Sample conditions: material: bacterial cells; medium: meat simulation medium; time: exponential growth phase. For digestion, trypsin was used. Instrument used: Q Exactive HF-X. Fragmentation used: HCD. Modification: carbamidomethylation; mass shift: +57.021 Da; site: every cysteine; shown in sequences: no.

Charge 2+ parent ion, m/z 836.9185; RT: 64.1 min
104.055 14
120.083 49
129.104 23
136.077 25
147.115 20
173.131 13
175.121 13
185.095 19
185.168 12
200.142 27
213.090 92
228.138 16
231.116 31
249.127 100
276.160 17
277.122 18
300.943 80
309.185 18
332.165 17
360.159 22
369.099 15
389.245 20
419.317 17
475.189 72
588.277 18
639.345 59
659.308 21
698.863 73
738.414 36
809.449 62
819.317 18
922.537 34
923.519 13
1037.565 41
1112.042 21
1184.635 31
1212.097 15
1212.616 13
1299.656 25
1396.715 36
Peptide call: EFPDFDLAVSYLEK (confidence 99%)
Modifications: none | Formula: C79H113N15O25 | Precursor mass error: +11.5 ppm | Share of listed intensity explained: 72% | Taxon: Carnobacterium maltaromaticum | Neutral mass: 1671.822 Da | Order taken from the database: E1-F2, S10-Y11
Matched peaks: y1 (147.115), y2 (276.160), y3 (389.245), y5 (639.345), y6 (738.414), y7 (809.449), y8 (922.537), y9 (1037.565), y10 (1184.635), y11 (1299.656), y12 (1396.715), y12(2+) (698.863), b2 (277.122), y1-H2O (129.104), a2 (249.127), int(PD-CO) (185.095), int(PD) (213.090), int(FPD) (360.159), int(PDFD) (475.189), int(PDFDL) (588.277), int(PDFDLA) (659.308), imm F (120.083), imm Y (136.077)